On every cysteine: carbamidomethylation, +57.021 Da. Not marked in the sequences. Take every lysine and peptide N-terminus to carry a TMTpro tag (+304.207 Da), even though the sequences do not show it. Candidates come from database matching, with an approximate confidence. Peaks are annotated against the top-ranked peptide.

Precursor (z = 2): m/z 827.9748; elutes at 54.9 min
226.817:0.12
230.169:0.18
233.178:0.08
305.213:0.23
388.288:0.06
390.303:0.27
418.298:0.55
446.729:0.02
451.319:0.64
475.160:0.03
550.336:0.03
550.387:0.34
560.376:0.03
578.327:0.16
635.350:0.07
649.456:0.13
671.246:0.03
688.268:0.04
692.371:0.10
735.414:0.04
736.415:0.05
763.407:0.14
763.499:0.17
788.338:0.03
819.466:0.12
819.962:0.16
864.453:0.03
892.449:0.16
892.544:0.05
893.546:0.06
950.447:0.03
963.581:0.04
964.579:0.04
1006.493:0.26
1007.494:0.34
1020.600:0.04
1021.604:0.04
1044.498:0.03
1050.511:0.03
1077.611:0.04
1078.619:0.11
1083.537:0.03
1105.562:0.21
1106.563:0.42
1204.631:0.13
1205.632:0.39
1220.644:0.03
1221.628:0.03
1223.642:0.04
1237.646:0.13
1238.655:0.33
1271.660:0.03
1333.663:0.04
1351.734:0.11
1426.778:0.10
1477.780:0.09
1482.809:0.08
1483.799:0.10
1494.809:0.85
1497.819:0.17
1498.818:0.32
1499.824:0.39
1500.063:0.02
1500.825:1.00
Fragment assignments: 451.32 y1 +K | 550.39 y2 +V | 649.46 y3 +V | 763.50 y4 +N | 892.54 y5 +E | 963.58 y6 +A | 1020.60 y7 +G | 1077.61 y8 +G | 1237.65 y9 +C | 418.30 b1 +I | 578.33 b2 +C | 635.35 b3 +G | 692.37 b4 +G | 763.41 b5 +A | 892.45 b6 +E | 1006.49 b7 +N | 1105.56 b8 +V | 1204.63 b9 +V | 390.30 a1 | 550.34 a2 | 735.41 a5 | 864.45 a6 | 819.47 precursor-NH3 2+ | 305.21 tag ion | 819.96 precursor-NH3 2+ iso1 | 964.58 y6 iso1 | 1021.60 y7 iso1
Rank 1: ICGGAENVVK, firm, 99%
Molecular formula: C59[13C]14H125N15[15N]4O21S
Calculated monoisotopic mass: 1653.9369 Da
Cleavages seen: 9 of 9
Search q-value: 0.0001
Order taken from the database: none

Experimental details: The protease used was trypsin. Source instrument: Orbitrap Fusion Lumos.